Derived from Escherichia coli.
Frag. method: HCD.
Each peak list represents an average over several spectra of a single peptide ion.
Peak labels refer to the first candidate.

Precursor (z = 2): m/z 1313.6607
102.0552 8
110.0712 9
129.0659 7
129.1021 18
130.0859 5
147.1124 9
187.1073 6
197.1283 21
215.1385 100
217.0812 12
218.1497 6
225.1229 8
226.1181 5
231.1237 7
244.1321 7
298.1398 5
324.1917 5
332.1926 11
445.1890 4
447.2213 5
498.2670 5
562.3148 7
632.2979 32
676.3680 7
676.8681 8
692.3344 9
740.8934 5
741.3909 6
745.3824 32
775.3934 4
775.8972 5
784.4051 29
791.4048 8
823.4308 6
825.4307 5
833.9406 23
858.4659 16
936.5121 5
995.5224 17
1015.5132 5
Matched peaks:
| m/z | ion |
|---|---|
| 147.1124 | y1 +K |
| 218.1497 | y2 +A |
| 332.1926 | y3 +N |
| 447.2213 | y4 +D |
| 632.2979 | y6 +GQ |
| 745.3824 | y7 +I |
| 858.4659 | y8 +I |
| 995.5224 | y9 +H |
| 676.3680 | y12^2 +LDK |
| 740.8934 | y13^2 +E |
| 784.4051 | y14^2 +S |
| 833.9406 | y15^2 +V |
| 217.0812 | b2 +SE |
| 129.1021 | y1-H2O |
| 130.0859 | y1-NH3 |
| 775.3934 | y14-H2O^2 |
| 775.8972 | y14-NH3^2 |
| 825.4307 | y15-NH3^2 |
| 187.1073 | internal VS |
| 244.1321 | internal DK |
| 445.1890 | internal SELD |
| 102.0552 | imm E |
| 110.0712 | imm H |
| 676.8681 | y12^2 13C |
| 741.3909 | y13^2 13C |
Possible peptides: {"SEM[Oxidation]TPREIVSELDKHIIGQDNAK": 0.98}
Theoretical neutral mass: 2625.3068 Da; Matched intensity: 59%; From protein: ATP-dependent protease ATPase subunit HslU (hslU, P0A6H5); Position in protein: 2-24; Order not fixed by the main ion series: S1-E2, M3-I8, L12-K14, G18-Q19